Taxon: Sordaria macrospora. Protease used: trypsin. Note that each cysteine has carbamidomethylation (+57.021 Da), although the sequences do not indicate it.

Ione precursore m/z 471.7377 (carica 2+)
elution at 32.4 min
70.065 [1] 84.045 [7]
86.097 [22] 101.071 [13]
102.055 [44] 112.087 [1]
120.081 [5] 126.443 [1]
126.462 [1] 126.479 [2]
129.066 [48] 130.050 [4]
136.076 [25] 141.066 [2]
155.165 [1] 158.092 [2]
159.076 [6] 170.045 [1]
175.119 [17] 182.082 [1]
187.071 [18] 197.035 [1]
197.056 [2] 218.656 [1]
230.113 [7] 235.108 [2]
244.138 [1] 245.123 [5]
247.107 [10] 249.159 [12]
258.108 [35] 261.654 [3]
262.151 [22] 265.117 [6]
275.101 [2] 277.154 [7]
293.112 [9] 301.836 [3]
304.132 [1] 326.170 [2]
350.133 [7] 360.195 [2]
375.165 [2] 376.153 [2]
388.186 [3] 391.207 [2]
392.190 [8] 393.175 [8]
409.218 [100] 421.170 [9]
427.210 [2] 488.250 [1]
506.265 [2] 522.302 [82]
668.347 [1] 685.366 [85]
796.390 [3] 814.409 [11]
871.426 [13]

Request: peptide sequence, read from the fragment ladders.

The 2+ precursor ion, m/z 471.7377, has neutral mass 941.461 Da.

The y ions, taken from the C-terminus, build up from water plus a proton (19.018):
y1 175.119: +156.101 = R
y2 262.151: +87.032 = S
y3 409.218: +147.067 = F
y4 522.302: +113.084 = L/I
y5 685.366: +163.064 = Y
y6 814.409: +129.043 = E
y7 871.426: +57.017 = G
MH+ minus the last y ion: 71.04 = A

Series: b; read from: N-terminus; start: a proton (1.007):
b ion 129.066: +128.059 = a gap that fits Q, or A + G (order open)
b ion 258.108: +129.042 = E
b ion 421.170: +163.062 = Y

The match is the peptide AGEYIFSR. Its calculated mass is 941.461 Da. The steps do not tell L from I, so the letters chosen there are not shown by the ladders.

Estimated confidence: secure
Peak annotations: 175.12 is y1; 262.15 is y2; 409.22 is y3; 522.30 is y4; 261.65 is y4^2; 685.37 is y5; 814.41 is y6; 871.43 is y7; 129.07 is b2; 258.11 is b3; 421.17 is b4; 158.09 is y1-NH3; 244.14 is y2-H2O; 245.12 is y2-NH3; 391.21 is y3-H2O; 392.19 is y3-NH3; 796.39 is y6-H2O; 427.21 is y7-H2O^2; 101.07 is a2; 230.11 is a3; 393.18 is a4; 159.08 is internal-GE-CO; 187.07 is internal-GE; 235.11 is internal-FS; 249.16 is internal-YI-CO; 265.12 is internal-EY-CO; 275.10 is internal-EY-H2O; 277.15 is internal-YI; 293.11 is internal-EY; 350.13 is internal-GEY; 84.05 is E-H2O immonium; 86.10 is L/I immonium; 102.06 is E immonium; 112.09 is R-NH3 immonium; 120.08 is F immonium; 136.08 is Y immonium